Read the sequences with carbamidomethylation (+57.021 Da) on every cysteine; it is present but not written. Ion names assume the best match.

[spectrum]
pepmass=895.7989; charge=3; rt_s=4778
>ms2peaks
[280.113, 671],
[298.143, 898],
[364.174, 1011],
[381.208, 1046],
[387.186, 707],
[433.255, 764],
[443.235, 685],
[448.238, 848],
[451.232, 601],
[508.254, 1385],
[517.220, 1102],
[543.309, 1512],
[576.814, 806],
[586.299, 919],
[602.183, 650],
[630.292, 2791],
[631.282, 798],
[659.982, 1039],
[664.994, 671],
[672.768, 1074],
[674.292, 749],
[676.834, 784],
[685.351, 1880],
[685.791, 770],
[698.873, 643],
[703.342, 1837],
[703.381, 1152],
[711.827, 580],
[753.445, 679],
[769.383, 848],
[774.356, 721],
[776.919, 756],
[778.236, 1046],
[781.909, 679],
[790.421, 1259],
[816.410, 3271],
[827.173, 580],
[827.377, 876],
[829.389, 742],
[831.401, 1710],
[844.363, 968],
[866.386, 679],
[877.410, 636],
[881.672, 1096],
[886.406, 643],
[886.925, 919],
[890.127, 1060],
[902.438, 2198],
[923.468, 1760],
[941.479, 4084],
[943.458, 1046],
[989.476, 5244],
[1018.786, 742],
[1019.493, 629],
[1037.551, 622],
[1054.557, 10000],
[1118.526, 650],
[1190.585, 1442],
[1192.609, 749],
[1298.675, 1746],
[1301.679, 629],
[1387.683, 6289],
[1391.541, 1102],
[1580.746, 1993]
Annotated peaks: 543.309 = y5, 703.342 = y6, 831.401 = y7, 902.438 = y8, 989.476 = y9, 1387.683 = y13, 816.410 = y15 2+, 630.292 = b6, 941.479 = b9, 1054.557 = b10, 1298.675 = b12, 586.299 = y11-H2O 2+, 685.351 = y13-H2O 2+, 923.468 = b9-H2O, 890.127 = parent-NH3 3+
First choice: IPGM[+15.9949]SQPTILPFPTTVSAQCPAEVK, probability 90%
Elemental formula: C119H193N29O37S2
Intensity explained: 52%
Backbone bonds with an ion: 9 of 24
Neutral mass: 2684.375 Da
Order taken from the database: I1-Q6, P7-I9, P11-F12, P13-V16, P21-K25

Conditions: Digestion protease: trypsin. The mass spectrometer was timsTOF Pro.